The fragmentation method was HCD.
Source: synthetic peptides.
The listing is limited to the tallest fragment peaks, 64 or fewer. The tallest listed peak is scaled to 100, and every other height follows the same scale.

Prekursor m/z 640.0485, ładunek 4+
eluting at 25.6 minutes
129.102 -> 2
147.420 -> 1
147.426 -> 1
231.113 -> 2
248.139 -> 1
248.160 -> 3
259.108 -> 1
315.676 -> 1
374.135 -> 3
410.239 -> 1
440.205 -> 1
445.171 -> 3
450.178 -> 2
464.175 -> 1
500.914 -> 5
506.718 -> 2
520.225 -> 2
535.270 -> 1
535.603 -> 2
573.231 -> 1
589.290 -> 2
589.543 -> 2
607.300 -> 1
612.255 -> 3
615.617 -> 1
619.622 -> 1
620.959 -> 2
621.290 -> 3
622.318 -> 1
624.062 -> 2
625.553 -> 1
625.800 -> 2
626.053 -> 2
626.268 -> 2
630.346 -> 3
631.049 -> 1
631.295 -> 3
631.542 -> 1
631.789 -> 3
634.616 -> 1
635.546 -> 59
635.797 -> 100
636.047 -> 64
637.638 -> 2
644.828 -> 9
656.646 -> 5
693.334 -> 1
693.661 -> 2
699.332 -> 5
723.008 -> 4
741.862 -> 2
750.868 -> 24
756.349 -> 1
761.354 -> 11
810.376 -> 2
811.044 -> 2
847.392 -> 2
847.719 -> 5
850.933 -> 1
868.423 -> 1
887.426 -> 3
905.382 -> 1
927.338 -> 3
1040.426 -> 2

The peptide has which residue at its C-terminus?
Lysine (K).

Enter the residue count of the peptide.
Number of residues: 23.

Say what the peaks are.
{"y2": 248.16, "y6": 630.35, "y6++": 315.68, "y12++": 644.83, "y14++": 750.87, "y14+++": 500.91, "y16++": 887.43, "y17+++": 637.64, "y18+++": 656.65, "y19+++": 699.33, "y20+++": 723.01, "y21+++": 761.35, "y22+++": 810.38, "y1-H2O": 129.10, "y13-H2O++": 693.33, "y14-H2O++": 741.86, "b2-NH3": 259.11, "b3-NH3": 374.14, "b4-NH3": 445.17, "b5-NH3": 573.23, "b8-NH3": 927.34, "b8-NH3++": 464.18, "b9-NH3": 1040.43, "b9-H2O++": 520.23, "b11-H2O++": 626.27, "b16-NH3++": 905.38, "a2": 248.14, "precursor-H2O++++": 635.55, "precursor-NH3++++": 635.80, "precursor-NH3++++ iso1": 636.05}

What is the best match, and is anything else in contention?
1) QFDAQGHC(+57.02)LPDGRTENTPGVETK (almost certain)